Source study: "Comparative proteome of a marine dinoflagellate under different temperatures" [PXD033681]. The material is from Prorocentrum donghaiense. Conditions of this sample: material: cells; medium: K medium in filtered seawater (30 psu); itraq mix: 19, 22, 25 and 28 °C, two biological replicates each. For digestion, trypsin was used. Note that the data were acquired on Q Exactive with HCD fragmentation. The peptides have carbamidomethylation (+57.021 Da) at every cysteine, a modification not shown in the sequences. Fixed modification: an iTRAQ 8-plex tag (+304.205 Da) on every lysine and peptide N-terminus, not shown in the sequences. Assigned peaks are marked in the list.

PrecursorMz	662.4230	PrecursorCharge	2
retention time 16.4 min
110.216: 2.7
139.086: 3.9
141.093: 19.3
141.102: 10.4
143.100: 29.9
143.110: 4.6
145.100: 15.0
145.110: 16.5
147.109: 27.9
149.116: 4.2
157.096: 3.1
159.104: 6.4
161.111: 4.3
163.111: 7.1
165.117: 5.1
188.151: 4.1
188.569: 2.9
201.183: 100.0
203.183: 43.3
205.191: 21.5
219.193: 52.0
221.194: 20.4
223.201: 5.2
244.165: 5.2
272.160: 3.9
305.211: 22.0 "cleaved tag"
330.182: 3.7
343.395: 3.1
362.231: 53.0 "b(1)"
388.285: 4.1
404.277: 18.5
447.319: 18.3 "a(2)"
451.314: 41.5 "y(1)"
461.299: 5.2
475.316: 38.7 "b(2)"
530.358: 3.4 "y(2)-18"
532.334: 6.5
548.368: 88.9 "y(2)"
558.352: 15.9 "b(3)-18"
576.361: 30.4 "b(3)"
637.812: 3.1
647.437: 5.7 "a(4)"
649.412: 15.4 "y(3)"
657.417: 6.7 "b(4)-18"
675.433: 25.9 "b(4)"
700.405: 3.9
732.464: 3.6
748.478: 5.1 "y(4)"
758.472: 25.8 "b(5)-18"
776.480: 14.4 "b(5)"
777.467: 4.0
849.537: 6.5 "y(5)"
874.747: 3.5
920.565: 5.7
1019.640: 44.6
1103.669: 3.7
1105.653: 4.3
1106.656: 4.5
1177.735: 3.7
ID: GLTVTPK
Confidence in the match: 99%
Mods: only the fixed ones
Calculated monoisotopic mass: 1322.8383 Da
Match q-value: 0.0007
Measured neutral mass: 1322.831 Da